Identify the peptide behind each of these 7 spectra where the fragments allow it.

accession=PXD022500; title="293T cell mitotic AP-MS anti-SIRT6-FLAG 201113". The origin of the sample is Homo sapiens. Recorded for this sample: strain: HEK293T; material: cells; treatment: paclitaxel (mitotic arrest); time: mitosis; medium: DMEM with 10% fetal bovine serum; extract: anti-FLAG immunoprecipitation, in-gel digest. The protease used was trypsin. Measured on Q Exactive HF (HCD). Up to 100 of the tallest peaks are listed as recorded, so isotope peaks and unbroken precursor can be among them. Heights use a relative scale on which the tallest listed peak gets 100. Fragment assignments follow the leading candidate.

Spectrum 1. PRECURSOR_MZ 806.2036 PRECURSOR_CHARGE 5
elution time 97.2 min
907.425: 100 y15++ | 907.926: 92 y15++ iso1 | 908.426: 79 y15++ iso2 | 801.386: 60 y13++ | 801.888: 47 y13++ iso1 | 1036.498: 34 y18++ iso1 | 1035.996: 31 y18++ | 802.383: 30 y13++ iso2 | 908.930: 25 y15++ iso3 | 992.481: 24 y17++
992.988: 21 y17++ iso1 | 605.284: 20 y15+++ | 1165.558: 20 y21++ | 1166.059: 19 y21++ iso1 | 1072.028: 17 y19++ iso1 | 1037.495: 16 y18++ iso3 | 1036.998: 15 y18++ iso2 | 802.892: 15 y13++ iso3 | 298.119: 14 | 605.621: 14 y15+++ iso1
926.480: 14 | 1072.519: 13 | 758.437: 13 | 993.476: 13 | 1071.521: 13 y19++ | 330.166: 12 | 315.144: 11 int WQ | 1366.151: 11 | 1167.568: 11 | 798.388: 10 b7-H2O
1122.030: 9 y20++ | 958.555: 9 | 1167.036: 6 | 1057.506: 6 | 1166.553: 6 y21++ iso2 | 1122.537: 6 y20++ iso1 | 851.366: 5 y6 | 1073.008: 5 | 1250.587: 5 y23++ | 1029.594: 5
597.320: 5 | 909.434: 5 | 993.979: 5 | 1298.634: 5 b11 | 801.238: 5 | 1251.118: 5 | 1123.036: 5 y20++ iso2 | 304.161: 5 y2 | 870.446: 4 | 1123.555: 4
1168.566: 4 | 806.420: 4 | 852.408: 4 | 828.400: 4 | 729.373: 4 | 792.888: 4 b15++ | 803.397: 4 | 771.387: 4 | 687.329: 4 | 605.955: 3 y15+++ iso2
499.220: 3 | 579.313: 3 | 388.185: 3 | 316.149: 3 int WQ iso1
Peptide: (fo)-LVWQSSSVVFHTGAGISTASGIPDFRGPHGVWTMEER
Match confidence: outside chance
Alternatives: none found
Precursor neutral mass: 4025.982 Da

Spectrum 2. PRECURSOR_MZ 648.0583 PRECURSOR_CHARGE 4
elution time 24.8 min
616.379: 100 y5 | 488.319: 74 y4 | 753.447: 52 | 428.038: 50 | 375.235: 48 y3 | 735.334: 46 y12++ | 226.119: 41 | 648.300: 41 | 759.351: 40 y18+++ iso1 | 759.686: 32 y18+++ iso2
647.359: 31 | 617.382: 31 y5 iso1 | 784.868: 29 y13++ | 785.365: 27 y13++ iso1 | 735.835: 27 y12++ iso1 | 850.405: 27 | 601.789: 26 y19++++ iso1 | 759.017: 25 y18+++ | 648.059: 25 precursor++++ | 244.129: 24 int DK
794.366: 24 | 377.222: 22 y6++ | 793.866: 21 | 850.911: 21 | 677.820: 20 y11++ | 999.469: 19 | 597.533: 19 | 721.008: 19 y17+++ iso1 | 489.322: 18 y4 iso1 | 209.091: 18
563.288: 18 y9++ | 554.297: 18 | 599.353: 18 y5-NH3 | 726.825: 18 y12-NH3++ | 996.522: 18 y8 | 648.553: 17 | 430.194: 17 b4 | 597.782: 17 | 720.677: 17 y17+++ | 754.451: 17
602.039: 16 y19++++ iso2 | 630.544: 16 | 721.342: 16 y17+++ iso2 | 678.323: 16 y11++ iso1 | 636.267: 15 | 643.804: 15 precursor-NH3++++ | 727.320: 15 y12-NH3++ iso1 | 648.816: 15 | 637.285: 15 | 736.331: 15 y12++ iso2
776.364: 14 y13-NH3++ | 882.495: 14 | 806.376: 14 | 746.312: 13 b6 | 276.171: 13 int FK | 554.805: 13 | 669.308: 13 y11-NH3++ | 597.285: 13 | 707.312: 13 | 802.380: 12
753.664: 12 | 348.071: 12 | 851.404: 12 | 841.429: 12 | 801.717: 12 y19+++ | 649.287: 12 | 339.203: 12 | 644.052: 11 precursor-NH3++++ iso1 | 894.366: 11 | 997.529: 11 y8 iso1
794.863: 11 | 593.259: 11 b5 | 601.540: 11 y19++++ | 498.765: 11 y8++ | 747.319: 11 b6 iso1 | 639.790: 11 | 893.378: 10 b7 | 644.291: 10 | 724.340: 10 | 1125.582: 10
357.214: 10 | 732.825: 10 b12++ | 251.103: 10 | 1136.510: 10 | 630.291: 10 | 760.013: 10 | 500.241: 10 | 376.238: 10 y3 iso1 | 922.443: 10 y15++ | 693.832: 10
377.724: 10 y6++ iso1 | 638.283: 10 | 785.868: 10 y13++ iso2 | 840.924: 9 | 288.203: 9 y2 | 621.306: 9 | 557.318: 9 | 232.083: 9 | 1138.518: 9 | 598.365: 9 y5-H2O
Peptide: ADKDYH(ox)FKVDNDENEHQLSLR
Match confidence: favoured
Alternatives: none found
Precursor neutral mass: 2588.204 Da

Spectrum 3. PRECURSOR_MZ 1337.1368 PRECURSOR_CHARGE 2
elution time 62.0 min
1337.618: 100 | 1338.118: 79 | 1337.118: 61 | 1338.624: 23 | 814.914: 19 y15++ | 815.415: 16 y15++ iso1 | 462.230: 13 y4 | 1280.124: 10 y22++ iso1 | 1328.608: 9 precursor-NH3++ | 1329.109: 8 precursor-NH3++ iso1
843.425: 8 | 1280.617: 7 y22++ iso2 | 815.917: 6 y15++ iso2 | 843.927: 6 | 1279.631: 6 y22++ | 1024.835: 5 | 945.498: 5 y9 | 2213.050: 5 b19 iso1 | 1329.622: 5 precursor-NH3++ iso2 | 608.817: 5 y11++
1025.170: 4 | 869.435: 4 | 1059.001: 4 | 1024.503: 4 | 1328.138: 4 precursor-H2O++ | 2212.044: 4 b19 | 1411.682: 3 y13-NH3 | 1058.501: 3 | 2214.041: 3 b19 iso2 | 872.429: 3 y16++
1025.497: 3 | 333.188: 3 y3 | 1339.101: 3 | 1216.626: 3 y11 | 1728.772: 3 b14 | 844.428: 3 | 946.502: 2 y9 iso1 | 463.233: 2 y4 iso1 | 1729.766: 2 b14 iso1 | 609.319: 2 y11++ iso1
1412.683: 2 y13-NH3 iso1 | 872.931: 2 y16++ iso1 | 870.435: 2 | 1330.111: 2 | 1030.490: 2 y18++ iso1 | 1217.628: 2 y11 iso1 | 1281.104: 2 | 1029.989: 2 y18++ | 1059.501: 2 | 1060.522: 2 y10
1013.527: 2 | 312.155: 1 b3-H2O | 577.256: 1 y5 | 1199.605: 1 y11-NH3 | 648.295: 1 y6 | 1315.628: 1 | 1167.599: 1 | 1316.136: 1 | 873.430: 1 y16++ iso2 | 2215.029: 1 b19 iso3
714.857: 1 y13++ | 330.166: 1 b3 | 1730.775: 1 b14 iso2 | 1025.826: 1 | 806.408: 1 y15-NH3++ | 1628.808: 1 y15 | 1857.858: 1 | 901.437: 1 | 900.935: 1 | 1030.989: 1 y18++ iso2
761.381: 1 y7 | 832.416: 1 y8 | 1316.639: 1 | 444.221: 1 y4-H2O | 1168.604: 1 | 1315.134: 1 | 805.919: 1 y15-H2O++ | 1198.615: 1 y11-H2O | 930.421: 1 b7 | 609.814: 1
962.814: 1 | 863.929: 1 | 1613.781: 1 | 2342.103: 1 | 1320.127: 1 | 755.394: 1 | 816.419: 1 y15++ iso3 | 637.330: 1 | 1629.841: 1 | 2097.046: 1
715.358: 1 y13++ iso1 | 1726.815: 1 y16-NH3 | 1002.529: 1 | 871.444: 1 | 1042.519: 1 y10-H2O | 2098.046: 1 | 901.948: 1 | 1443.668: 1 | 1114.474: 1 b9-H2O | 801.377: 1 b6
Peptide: DTILD(cam)WEDSLPDRDLALADEASR
Match confidence: probable
Alternatives: none found
Theoretical neutral mass: 2672.2566 Da
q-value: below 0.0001
Precursor neutral mass: 2672.259 Da

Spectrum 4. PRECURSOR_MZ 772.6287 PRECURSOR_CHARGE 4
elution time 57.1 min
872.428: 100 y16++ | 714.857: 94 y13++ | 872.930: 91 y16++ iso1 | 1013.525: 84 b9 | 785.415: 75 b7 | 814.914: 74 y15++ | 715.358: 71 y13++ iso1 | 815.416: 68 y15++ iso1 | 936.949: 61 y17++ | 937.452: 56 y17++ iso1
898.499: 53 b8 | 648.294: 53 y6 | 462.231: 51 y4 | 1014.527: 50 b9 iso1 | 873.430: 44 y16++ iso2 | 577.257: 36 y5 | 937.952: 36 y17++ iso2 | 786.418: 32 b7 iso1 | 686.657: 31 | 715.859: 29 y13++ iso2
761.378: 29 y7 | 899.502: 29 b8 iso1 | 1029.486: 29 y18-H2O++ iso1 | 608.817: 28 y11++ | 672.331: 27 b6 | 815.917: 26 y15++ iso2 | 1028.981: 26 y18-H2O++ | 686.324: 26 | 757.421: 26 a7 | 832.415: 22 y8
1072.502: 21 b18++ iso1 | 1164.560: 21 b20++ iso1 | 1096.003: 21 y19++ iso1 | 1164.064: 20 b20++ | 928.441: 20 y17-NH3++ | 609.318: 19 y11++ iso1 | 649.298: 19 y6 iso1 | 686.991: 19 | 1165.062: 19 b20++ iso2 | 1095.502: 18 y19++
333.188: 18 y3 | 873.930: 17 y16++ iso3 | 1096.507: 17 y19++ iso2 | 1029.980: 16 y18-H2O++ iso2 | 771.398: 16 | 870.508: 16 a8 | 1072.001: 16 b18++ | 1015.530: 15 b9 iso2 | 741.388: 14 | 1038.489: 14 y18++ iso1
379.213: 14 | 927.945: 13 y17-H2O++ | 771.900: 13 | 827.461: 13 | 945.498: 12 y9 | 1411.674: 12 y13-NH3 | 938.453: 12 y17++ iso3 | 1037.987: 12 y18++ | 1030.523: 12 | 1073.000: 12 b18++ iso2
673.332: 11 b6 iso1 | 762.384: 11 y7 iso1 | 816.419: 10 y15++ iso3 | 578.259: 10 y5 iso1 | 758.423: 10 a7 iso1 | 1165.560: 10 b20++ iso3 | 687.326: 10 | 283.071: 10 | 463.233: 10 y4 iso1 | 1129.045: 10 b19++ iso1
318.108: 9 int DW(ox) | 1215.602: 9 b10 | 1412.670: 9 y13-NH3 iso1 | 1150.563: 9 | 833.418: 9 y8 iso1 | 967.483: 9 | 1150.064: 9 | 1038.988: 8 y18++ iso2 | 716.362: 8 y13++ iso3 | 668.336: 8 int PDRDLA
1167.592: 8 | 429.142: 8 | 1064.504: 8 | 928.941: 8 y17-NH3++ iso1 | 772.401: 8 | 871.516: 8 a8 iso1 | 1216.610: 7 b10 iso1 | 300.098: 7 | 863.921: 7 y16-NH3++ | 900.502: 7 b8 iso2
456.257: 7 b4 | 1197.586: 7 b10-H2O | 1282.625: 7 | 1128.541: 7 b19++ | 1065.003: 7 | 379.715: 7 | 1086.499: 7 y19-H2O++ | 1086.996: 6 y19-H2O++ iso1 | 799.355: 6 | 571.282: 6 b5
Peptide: GELRDTILDW(ox)EDSLPDRDLALADEASR
Match confidence: probable
Alternatives: none found
Theoretical neutral mass: 3086.4793 Da
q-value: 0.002
Precursor neutral mass: 3086.486 Da

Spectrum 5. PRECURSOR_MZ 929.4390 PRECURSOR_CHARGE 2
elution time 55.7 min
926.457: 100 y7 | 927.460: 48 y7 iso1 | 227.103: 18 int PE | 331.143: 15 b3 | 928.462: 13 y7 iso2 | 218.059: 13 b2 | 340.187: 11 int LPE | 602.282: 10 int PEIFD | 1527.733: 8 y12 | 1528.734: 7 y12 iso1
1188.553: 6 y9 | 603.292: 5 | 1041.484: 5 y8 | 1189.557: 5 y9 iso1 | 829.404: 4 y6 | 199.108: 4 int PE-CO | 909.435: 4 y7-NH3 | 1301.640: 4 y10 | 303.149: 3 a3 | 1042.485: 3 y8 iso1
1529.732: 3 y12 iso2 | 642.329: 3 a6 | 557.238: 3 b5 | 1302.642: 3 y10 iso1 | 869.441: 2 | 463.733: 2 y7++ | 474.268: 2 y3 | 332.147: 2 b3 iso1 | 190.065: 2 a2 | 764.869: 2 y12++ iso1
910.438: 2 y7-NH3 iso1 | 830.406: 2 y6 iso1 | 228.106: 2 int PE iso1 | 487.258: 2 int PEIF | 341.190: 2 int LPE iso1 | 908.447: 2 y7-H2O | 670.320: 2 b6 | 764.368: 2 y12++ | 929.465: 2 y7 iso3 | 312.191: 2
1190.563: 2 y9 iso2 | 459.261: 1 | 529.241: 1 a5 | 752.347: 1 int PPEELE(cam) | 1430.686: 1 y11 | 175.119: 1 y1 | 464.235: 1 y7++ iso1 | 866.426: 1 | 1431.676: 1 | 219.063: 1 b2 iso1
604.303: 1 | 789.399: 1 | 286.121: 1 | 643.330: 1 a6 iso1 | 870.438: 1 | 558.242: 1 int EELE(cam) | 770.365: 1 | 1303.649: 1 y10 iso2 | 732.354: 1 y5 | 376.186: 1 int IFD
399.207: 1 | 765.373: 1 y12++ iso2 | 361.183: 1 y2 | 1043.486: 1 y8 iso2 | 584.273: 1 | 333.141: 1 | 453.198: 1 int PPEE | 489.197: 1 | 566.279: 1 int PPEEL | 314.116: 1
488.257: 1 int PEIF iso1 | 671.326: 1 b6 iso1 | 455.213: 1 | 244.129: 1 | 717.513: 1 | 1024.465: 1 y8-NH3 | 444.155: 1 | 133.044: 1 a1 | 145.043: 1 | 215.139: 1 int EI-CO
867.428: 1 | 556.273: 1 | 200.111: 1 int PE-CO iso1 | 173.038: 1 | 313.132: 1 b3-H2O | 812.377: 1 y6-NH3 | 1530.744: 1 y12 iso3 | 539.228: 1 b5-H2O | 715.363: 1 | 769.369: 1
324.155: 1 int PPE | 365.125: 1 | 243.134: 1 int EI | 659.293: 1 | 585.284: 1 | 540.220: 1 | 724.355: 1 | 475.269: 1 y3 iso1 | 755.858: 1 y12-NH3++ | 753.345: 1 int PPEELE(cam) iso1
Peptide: C(cam)GLPEIFDPPEELE(cam)R
Match confidence: favoured
Alternatives: none found
Precursor neutral mass: 1856.863 Da

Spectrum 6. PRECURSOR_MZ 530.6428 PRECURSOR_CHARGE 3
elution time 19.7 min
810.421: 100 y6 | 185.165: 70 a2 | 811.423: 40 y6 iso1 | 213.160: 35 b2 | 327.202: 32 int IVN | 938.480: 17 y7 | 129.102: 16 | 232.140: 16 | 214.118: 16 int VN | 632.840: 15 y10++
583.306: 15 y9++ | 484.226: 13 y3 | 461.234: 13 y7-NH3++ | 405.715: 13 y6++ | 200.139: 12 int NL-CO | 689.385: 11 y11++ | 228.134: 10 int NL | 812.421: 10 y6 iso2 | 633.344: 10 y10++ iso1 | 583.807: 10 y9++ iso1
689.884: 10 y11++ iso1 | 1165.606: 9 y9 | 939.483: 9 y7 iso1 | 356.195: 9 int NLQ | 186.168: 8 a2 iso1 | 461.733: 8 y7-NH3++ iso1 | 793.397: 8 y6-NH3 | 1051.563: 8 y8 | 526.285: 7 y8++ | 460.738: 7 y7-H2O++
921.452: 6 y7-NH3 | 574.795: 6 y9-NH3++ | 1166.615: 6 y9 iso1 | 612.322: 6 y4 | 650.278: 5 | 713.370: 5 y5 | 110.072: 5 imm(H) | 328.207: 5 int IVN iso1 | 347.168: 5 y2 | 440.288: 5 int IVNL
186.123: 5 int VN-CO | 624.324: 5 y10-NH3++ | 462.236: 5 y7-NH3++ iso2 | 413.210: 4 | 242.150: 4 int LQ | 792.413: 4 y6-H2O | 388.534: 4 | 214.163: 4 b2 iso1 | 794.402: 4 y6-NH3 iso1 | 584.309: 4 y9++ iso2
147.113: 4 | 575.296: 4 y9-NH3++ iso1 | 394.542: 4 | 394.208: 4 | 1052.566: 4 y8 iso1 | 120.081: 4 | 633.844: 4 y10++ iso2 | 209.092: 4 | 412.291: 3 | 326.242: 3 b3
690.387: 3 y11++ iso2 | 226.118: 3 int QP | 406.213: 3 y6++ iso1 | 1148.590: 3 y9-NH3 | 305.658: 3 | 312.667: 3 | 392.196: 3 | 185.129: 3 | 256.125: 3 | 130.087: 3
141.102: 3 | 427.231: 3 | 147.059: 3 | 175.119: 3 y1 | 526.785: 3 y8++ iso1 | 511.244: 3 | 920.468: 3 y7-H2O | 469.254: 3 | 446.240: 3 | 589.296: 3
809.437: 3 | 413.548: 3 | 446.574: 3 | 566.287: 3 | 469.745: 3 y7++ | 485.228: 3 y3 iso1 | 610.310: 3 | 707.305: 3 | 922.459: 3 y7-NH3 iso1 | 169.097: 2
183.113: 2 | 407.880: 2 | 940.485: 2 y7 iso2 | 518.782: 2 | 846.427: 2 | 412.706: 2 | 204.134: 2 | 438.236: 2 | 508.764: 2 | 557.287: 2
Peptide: LVIVNLQPTKHD(cam)R
Match confidence: uncertain
Alternatives: LVIVNLQPTKH(cam)DR (outside chance)
The peaks do not settle the modification site.
Precursor neutral mass: 1588.907 Da

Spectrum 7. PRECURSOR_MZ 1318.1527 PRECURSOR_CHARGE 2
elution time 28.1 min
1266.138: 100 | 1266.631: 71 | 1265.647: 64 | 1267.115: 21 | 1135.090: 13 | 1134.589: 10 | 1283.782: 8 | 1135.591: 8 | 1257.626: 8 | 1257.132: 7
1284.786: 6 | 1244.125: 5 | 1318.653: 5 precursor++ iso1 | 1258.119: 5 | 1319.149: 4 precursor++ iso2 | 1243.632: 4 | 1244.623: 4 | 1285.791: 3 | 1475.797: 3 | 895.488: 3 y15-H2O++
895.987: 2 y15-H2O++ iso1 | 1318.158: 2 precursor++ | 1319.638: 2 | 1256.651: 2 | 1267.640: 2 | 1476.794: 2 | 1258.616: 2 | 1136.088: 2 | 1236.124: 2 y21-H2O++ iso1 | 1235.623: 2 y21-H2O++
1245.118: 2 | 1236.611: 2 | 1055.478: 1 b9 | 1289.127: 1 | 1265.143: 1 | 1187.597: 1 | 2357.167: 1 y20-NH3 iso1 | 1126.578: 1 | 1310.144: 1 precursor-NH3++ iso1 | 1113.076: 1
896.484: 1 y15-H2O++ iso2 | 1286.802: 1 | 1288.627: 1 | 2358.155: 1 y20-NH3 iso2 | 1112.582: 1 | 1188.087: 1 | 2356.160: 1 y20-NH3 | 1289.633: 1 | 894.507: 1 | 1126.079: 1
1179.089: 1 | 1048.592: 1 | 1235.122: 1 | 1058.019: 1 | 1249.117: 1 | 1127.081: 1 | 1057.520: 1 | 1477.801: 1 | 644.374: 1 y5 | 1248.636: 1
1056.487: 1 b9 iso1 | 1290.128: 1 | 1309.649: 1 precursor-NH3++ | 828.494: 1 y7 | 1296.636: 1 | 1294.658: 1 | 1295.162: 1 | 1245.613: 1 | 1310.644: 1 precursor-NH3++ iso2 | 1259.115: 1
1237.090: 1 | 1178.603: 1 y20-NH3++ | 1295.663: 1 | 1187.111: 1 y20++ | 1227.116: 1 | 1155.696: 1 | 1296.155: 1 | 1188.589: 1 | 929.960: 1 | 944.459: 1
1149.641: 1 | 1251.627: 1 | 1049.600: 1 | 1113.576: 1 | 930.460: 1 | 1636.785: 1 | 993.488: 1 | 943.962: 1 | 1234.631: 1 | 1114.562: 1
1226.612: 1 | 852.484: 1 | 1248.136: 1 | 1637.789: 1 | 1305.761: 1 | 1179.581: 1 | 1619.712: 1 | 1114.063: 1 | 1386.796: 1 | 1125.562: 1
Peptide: FDTTFESARPTQTH(cam)MALVQLER
Match confidence: outside chance
Alternatives: FDTTFESARPTQTHM(cam)ALVQLER (outside chance)
The peaks do not settle the modification site.
Precursor neutral mass: 2634.291 Da